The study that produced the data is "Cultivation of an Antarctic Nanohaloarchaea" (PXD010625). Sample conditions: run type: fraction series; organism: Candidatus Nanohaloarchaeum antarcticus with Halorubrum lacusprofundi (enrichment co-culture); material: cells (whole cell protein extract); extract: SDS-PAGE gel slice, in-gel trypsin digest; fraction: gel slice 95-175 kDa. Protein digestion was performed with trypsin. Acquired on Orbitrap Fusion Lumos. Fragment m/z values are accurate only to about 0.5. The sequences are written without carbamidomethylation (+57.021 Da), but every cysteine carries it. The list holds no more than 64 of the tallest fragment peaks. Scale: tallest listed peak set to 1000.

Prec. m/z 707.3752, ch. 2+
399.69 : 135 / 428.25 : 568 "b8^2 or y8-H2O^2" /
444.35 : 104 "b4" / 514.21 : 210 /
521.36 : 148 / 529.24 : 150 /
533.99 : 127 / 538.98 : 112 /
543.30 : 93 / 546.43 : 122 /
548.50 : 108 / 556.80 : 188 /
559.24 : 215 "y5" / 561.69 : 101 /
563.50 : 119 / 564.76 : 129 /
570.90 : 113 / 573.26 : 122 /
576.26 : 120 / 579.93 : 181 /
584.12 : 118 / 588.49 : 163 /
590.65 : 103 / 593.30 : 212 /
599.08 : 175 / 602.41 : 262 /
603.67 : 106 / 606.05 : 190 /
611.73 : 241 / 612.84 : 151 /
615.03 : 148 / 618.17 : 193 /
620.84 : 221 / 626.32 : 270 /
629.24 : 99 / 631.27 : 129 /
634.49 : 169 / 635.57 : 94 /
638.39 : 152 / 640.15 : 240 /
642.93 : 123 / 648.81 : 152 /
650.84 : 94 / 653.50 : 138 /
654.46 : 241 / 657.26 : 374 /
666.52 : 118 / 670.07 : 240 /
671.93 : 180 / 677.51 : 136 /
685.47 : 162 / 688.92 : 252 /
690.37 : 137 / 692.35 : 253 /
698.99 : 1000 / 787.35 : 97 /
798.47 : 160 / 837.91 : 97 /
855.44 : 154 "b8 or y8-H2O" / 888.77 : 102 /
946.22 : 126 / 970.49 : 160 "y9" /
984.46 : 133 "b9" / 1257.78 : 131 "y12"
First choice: RGTEPEGKEVGVR
Probability correct: 0.90
Mods: none
Molecular formula: C58H100N20O21
Precursor error: -0.9 ppm
Bonds covered: 4 of 12
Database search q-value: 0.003
Neutral mass: 1412.736 Da
Order taken from the database: G2-E4, P5-K8, V10-R13